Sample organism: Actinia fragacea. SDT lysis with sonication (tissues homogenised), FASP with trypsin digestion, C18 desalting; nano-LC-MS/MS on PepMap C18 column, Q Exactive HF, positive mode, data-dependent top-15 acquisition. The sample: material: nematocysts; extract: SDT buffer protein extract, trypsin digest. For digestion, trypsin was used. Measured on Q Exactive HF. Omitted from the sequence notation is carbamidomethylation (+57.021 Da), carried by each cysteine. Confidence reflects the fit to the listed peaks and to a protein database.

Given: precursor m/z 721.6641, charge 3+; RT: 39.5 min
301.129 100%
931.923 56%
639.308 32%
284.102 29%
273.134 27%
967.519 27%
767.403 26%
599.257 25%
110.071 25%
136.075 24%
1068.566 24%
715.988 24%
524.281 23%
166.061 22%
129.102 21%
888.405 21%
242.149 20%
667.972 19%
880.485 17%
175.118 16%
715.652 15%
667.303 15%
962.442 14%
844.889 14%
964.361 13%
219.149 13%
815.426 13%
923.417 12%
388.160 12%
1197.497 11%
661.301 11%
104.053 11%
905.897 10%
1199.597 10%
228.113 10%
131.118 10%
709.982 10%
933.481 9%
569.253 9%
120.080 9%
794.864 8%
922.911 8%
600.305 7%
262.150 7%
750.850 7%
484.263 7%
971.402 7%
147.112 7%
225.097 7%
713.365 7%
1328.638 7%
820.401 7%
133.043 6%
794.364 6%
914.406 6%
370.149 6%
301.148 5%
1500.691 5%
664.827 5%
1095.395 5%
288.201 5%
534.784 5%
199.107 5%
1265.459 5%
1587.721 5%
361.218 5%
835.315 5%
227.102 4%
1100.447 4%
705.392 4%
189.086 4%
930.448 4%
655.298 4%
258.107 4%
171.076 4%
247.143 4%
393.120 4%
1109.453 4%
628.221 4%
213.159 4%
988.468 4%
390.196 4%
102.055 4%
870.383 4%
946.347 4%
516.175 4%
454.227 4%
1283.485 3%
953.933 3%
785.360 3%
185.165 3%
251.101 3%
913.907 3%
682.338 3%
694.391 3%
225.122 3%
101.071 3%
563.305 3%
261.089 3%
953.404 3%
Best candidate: YHSSTSGDEMTSLKDYVSR (90%)
Mods: none
Mass error: +5.5 ppm
Intensity explained: 62%
Order not fixed by the main ion series: G7-D8
Ions assigned:
| m/z | ion |
|---|---|
| 301.13 | b2 |
| 931.92 | y17++ |
| 639.31 | y5 |
| 273.13 | a2 |
| 967.52 | y8 |
| 767.40 | y6 |
| 110.07 | immonium H |
| 136.08 | immonium Y |
| 1068.57 | y9 |
| 715.99 | p-NH3+++ |
| 524.28 | y4 |
| 888.41 | y16++ |
| 880.49 | y7 |
| 175.12 | y1 |
| 715.65 | p-H2O+++ |
| 667.30 | y18+++ |
| 844.89 | y15++ |
| 964.36 | b9 |
| 923.42 | y17-NH3++ |
| 388.16 | b3 |
| 104.05 | immonium M |
| 1199.60 | y10 |
| 794.86 | y14++ M+1 |
| 922.91 | y17-H2O++ |
| 600.31 | y10++ |
| 262.15 | y2 |
| 750.85 | y13++ |
| 484.26 | y8++ |
| 225.10 | int(HS) |
| 1328.64 | y11 |
| 794.36 | y14++ |
| 370.15 | b3-H2O |
| 1500.69 | y13 |
| 664.83 | y11++ |
| 1095.40 | b10 |
| 534.78 | y9++ |
| 1265.46 | b12-H2O |
| 1587.72 | y14 |
| 361.22 | y3 |
| 835.32 | b8 |
| 189.09 | int(ST) |
| 171.08 | int(ST-H2O) |
| 102.06 | immonium E |
| 946.35 | b9-H2O |
| 1283.49 | b12 |
| 785.36 | y14-H2O++ |
| 261.09 | int(EM) |